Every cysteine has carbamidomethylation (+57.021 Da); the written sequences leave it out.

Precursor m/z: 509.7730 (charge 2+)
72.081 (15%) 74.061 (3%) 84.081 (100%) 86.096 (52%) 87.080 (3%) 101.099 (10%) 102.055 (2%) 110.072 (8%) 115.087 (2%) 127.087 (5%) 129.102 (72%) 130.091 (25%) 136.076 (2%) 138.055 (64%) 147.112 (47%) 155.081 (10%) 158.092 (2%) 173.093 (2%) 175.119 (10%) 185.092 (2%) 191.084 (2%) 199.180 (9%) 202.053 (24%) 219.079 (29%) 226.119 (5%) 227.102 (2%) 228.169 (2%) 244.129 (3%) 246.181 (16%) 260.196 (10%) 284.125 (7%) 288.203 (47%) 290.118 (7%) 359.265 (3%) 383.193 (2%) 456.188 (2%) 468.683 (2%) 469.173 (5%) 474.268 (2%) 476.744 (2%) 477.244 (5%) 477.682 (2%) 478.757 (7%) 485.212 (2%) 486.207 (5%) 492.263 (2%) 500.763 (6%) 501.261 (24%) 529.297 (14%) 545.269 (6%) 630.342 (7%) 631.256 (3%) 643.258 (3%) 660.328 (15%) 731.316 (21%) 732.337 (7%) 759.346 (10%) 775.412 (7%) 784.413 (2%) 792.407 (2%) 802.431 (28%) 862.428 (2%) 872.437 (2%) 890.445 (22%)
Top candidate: KDDTAEVLK (confidence 98%)
PTMs: none
Molecular formula: C43H75N11O17
Monoisotopic mass: 1017.5342 Da
Error: -2.7 ppm
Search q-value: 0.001
Observed mass: 1017.531 Da
Residues whose order the peaks leave open: D3-E6
Identified fragments: 84.081 -> immonium K-NH3, 129.102 -> y_1-H2O, 86.096 -> immonium L/I, 147.112 -> y_1, 501.261 -> prec-NH3^2+, 890.445 -> y_8, 72.081 -> immonium V, 260.196 -> y_2, 759.346 -> b_7, 775.412 -> y_7, 500.763 -> prec-H2O^2+, 226.119 -> b_2-H2O, 74.061 -> immonium T, 359.265 -> y_3, 244.129 -> b_2, 643.258 -> b_6-NH3, 227.102 -> b_2-NH3, 872.437 -> b_8, 102.055 -> immonium E
Likely co-fragmented peptide: AM[+15.9949]ATTPADVK (2+), giving 219.079 -> b_2, 246.181 -> y_2, 290.118 -> b_3, 529.297 -> y_5, 630.342 -> y_6, 802.431 -> y_8

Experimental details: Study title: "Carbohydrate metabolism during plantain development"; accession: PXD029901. The origin of the sample is Musa AAB Group. Conditions of this sample: material: fruit pulp; extract: phenol extraction, ammonium acetate precipitation, tryptic digest. Protein cleavage by trypsin. Tandem mass spectra were obtained on Q Exactive.